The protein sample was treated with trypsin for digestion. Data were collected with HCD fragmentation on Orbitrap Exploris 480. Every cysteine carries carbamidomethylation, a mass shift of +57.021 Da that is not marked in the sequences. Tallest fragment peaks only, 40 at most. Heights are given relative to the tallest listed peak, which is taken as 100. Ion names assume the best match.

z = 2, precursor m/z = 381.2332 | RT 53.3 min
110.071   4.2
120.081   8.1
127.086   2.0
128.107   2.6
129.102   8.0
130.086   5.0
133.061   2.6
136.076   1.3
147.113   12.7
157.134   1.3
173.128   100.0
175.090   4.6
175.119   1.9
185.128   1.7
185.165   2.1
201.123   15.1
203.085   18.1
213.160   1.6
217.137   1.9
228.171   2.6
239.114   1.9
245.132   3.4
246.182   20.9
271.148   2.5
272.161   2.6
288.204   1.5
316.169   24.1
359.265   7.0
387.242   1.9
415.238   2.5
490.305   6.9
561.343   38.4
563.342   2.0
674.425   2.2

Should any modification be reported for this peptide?
Negative.

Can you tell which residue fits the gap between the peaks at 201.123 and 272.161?
Subtraction gives 71.038, which matches the residue mass of alanine (A) (71.037).

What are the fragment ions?
mz,ion
147.113,y1 +K
246.182,y2 +V
359.265,y3 +I
490.305,y4 +M
561.343,y5 +A
674.425,y6 +L
201.123,b2 +SL
272.161,b3 +A
129.102,y1-H2O
130.086,y1-NH3
228.171,y2-H2O
173.128,a2
157.134,internal LA-CO
175.090,internal AM-CO
185.128,internal LA
185.165,internal IV-CO
203.085,internal AM
213.160,internal IV
217.137,internal MI-CO
245.132,internal MI
316.169,internal LAM
415.238,internal AMIV

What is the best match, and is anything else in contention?
SLAMIVK (99%)